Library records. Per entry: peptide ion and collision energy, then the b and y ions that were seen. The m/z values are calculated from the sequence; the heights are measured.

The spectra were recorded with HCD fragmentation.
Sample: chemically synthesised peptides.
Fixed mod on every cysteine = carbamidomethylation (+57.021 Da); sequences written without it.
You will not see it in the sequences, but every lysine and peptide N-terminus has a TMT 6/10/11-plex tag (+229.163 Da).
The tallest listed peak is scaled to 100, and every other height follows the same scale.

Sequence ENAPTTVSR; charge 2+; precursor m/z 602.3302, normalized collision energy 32
175.119	83 y1
262.151	12 y2
359.213	53 b1
361.219	7 y3
473.256	39 b2
544.293	84 b3
563.315	10 y5
660.367	67 y6
731.405	37 y7
742.393	40 b5
843.441	96 b6
845.448	100 y8
942.509	69 b7
1029.541	79 b8

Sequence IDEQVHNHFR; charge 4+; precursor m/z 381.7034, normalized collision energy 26
175.119	13 y1
230.127	5 y3++
237.454	5 y5+++
270.477	3 y6+++
287.148	8 y4++
322.187	21 y2
343.254	49 b1
355.678	85 y5++
356.177	32 y8+++
405.212	41 y6++
458.281	100 b2
459.246	10 y3
469.241	5 y7++
533.280	2 b7++
533.763	4 y8++
573.289	44 y4
587.324	28 b3
591.276	2 y9++
710.348	12 y5
715.382	13 b4
809.417	1 y6
814.451	2 b5

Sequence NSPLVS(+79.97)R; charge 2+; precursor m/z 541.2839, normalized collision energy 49
175.119	75 y1
344.213	41 b1
431.245	100 b2
528.298	8 b3
641.382	32 b4

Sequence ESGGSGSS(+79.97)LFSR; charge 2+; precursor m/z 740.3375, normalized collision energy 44
175.119	100 y1
262.151	18 y2
359.213	53 b1
409.219	12 y3
446.245	20 b2
503.266	15 b3
522.303	11 y4
560.288	22 b4
647.320	22 b5
704.341	49 b6
791.373	6 b7

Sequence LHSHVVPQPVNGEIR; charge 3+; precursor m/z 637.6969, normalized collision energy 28
175.119	3 y1
288.203	8 y2
343.254	1 b1
352.706	63 b4++
392.719	7 y7++
402.240	100 b5++
451.774	83 b6++
456.749	1 y8++
474.267	1 y4
480.313	4 b2
500.301	2 b7++
505.275	51 y9++
554.809	8 y10++
564.330	13 b8++
567.345	5 b3
588.310	4 y5
662.390	1 b10++
687.378	2 y6
704.404	12 b4
784.431	59 y7
803.473	17 b5
812.444	3 b13++
902.541	38 b6
912.490	4 y8
1009.543	83 y9
1108.611	9 y10
1127.652	1 b8
1207.679	2 y11